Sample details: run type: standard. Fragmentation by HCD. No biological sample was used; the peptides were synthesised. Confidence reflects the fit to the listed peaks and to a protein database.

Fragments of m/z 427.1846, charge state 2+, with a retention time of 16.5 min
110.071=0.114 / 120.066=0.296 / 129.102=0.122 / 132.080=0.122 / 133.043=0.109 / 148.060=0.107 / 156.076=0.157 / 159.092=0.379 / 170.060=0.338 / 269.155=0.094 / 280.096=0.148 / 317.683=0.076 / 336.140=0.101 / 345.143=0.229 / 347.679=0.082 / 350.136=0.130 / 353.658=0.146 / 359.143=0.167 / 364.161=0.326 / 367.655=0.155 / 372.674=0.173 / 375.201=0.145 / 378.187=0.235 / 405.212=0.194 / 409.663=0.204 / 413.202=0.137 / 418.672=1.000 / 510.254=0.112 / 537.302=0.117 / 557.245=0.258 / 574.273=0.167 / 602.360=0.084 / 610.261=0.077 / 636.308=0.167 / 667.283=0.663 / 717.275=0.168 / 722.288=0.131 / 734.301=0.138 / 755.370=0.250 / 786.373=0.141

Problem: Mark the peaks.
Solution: 418.672 (prec-NH3++); 667.283 (y(6)+); 159.092 (W immonium); 120.066 (y(1)+); 557.245 (b(5)-NH3+); 717.275 (b(6)-NH3+); 574.273 (b(5)+); 359.143 (b(6)-NH3++); 367.655 (b(6)++); 280.096 (y(2)+); 734.301 (b(6)+); 133.043 (C(cam) immonium); 610.261 (y(5)+)

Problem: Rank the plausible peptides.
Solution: WGRSSC[Carbamidomethyl]T [0.95]

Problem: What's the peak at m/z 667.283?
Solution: The peak at m/z 667.283 is assigned to y(6)+, which represents the last 6 residues (GRSSCT), charge 1+.

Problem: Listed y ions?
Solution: y1, y2, y5 and y6.

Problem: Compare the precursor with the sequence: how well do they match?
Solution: Calculation gives m/z 427.1847, hence an error of -0.2 ppm.

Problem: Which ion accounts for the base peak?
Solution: m/z 418.672 corresponds to prec-NH3++, i.e. the whole peptide after loss of ammonia.